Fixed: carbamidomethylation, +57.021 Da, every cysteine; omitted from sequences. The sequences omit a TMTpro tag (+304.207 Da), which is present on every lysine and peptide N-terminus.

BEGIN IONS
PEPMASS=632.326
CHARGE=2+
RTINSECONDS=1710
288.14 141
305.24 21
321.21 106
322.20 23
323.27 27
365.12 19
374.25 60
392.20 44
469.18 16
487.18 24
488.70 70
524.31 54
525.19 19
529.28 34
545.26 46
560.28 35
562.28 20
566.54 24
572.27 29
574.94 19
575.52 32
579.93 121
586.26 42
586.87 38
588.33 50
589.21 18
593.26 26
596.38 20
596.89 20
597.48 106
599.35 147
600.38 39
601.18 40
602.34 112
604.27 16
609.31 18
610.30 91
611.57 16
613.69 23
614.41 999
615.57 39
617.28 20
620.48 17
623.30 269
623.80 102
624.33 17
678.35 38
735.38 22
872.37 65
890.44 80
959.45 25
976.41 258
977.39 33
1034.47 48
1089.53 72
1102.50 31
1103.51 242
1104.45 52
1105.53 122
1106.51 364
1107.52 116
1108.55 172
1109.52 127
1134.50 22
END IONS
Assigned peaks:
y2 288.14
y6 735.38
y7 872.37
b1 392.20
b2 529.28
b6 976.41
b7 1089.53
y5-NH3 617.28
a3 602.34
precursor-H2O++ 623.30
b6 iso1 977.39
Proposed sequence: SHTCGELR (prob. 0.98)
Modifications: only the fixed ones | Monoisotopic mass: 1262.6362 Da | Species: Streptomyces formicae | Order not shown by the fragments: T3-E6

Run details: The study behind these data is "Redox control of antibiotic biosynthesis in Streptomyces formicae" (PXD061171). In terms of species, the sample is from Streptomyces formicae. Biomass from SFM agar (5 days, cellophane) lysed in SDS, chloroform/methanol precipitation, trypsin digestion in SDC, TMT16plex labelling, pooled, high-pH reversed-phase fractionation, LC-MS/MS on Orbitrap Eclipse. Experimental condition: material: whole-cell biomass; medium: SFM agar; time: 5 days growth. Digested with trypsin. Spectra were acquired by CID fragmentation; the instrument was Orbitrap Eclipse. Fragments were measured at unit resolution, so match them within 0.5 m/z.